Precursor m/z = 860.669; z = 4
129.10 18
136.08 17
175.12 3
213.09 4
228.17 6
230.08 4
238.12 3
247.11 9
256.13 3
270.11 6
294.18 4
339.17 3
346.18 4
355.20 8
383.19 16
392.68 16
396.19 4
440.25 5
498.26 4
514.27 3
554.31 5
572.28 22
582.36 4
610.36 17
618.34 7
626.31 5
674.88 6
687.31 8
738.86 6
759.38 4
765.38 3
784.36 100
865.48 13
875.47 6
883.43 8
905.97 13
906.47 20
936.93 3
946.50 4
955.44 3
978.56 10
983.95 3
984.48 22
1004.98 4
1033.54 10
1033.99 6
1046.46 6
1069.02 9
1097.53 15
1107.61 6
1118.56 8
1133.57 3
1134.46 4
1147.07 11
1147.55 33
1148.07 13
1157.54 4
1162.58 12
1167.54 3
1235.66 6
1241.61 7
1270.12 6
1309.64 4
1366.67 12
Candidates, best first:
  KVPDGLPSALEQLYMEH[+57.0215]NNVYTVPDSYFR, 0.55
  KVPDGLPSALEQLYM[+57.0215]EHNNVYTVPDSYFR, 0.15
  KVPDGLPSALEQLYME[+57.0215]HNNVYTVPDSYFR, 0.05
Precursor neutral mass: 3438.647 Da
Identified fragments for the leading candidate:
129.10 18 ?
136.08 17 Y immonium
175.12 3 y1
213.09 4 int. PD
228.17 6 b2
230.08 4 ?
238.12 3 int. PSA-H2O
247.11 9 ?
256.13 3 int. PSA
270.11 6 int. PDG
294.18 4 ?
339.17 3 ?
346.18 4 ?
355.20 8 int. GLPS
383.19 16 int. PDGL
392.68 16 y6(2+)
396.19 4 ?
440.25 5 b4
498.26 4 int. PSALE
514.27 3 ?
554.31 5 b11(2+)
572.28 22 y4
582.36 4 a6
610.36 17 b6
618.34 7 b12(2+)
626.31 5 int. PSALEQ
674.88 6 b13(2+)
687.31 8 y5
738.86 6 ?
759.38 4 ?
765.38 3 ?
784.36 100 y6
865.48 13 b9
875.47 6 ?
883.43 8 y7
905.97 13 ?
906.47 20 ?
936.93 3 ?
946.50 4 ?
955.44 3 ?
978.56 10 b10
983.95 3 ?
984.48 22 y8
1004.98 4 ?
1033.54 10 ?
1033.99 6 ?
1046.46 6 y16(2+)
1069.02 9 ?
1097.53 15 b19(2+)
1107.61 6 b11
1118.56 8 ?
1133.57 3 ?
1134.46 4 ?
1147.07 11 b20(2+)
1147.55 33 y9
1148.07 13 ?
1157.54 4 ?
1162.58 12 ?
1167.54 3 ?
1235.66 6 b12
1241.61 7 ?
1270.12 6 b22-H2O(2+)
1309.64 4 ?
1366.67 12 ?

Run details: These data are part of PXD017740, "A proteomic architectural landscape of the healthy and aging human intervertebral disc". Species sampled: Homo sapiens. Sample details: material: intervertebral disc; extract: 4M guanidine hydrochloride extract, tryptic peptides; fraction: high pH reversed-phase fraction 2. The proteins were cleaved with trypsin. Peptides were fragmented with HCD and the spectra were recorded on Orbitrap Fusion Lumos.